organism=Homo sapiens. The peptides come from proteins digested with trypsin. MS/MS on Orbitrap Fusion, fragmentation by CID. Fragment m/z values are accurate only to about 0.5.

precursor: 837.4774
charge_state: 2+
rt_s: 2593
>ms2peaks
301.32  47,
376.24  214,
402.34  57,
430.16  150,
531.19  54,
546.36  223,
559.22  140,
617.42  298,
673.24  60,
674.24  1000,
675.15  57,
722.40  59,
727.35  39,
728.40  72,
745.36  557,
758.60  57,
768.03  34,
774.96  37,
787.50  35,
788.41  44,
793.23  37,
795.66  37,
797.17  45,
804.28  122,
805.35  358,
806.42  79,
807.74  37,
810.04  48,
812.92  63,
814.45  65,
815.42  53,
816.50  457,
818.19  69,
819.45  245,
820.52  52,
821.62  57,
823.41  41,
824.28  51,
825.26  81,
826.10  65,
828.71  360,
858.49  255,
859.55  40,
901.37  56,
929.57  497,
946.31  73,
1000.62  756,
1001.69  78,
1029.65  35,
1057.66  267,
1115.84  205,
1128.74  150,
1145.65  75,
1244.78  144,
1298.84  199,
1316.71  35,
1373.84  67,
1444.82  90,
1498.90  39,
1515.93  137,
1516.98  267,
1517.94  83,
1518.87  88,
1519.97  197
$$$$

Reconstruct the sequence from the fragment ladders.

The precursor has m/z 837.4774 and charge 2+, which gives a neutral mass of 1672.940 Da.

y ladder (C-terminus first), start = water + proton (19.018):
y1 376.24: +357.22 = K(+229.16)
y? 546.36: +170.12 = a gap that fits A + V, or G + L/I (order open)
y? 617.42: +71.06 = A
y? 858.49: +241.07 = a gap that fits L/I + Q (order open)
y? 929.57: +71.08 = A
y? 1000.62: +71.05 = A
y? 1115.84: +115.22 = D
y? 1244.78: +128.94 = E
y? 1373.84: +129.06 = E
Last y ion to MH+: 300.11 = A with the terminal +229.16

b ions: N-terminus first, starting mass one proton (1.007):
b1 301.32: +300.31 = A with the terminal +229.16
b2 430.16: +128.84 = E
b3 559.22: +129.06 = E
b4 674.24: +115.02 = D
b6 816.50: +142.26 = perhaps A + A
b8 1057.66: +241.16 = a gap that fits L/I + Q (order open)
b9 1128.74: +71.08 = A
b? 1298.84: +170.10 = a gap that fits A + V, or G + L/I (order open)
Subtracting water and the last b ion from MH+: 357.10 = K(+229.16)

The steps fix [TMT6plex]-AEEDAA[gap 241.16]A[gap 170.10]K[TMT6plex], where a mass stands for residues that they leave open.

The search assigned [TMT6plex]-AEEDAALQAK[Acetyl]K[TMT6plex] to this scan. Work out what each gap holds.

- LQ: calculated 241.143, observed 241.16
- K[Acetyl]: calculated 170.106, observed 170.10
The peptide's calculated mass is 1672.940 Da.

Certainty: 99%
Marked peaks:
m/z 301.32: b1
m/z 376.24: y1
m/z 402.34: a2
m/z 430.16: b2
m/z 531.19: a3
m/z 546.36: y2
m/z 559.22: b3
m/z 617.42: y3
m/z 674.24: b4
m/z 675.15: b4 13C
m/z 745.36: b5 or y4
m/z 788.41: a6
m/z 816.50: b6
m/z 828.71: precursor-H2O 2+
m/z 858.49: y5
m/z 859.55: y5 13C
m/z 929.57: y6
m/z 1000.62: y7
m/z 1001.69: y7 13C
m/z 1057.66: b8
m/z 1115.84: y8
m/z 1128.74: b9
m/z 1244.78: y9
m/z 1298.84: b10
m/z 1373.84: y10